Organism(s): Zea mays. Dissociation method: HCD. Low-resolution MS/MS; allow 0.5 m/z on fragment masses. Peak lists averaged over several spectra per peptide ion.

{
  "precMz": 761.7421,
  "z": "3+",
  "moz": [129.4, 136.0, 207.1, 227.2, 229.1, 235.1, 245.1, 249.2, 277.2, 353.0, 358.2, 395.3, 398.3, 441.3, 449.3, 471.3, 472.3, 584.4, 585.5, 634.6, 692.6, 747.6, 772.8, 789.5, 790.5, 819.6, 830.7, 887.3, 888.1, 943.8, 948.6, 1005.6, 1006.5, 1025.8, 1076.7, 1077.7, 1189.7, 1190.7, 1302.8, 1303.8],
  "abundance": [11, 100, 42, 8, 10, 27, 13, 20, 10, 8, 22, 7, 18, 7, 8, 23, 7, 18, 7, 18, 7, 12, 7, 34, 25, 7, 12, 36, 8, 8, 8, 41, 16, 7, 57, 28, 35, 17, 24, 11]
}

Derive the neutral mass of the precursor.
2282.204 Da, i.e. (m/z − 1.00728) × 3.

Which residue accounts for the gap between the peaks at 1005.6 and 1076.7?
Measured gap 71.1 versus residue mass 71.0: a match to alanine (A).

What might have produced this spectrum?
1. AYYILDEILIAGELQESSKK, probability 99%

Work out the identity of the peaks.
* 449.3 = y4
* 819.6 = y7
* 948.6 = y8
* 1005.6 = y9
* 1076.7 = y10
* 1189.7 = y11
* 1302.8 = y12
* 772.8 = y14^2+
* 830.7 = y15^2+
* 887.3 = y16^2+
* 943.8 = y17^2+
* 235.1 = b2
* 398.3 = b3
* 789.5 = b14^2+
* 207.1 = a2
* 136.0 = imm. Y
* 1006.5 = y9 isotope
* 1077.7 = y10 isotope
* 1190.7 = y11 isotope
* 1303.8 = y12 isotope

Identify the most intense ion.
That peak, m/z 136.0, is imm. Y: the immonium ion of tyrosine.

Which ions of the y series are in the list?
y4, y7, y8, y9, y10, y11, y12, y14, y15, y16 and y17.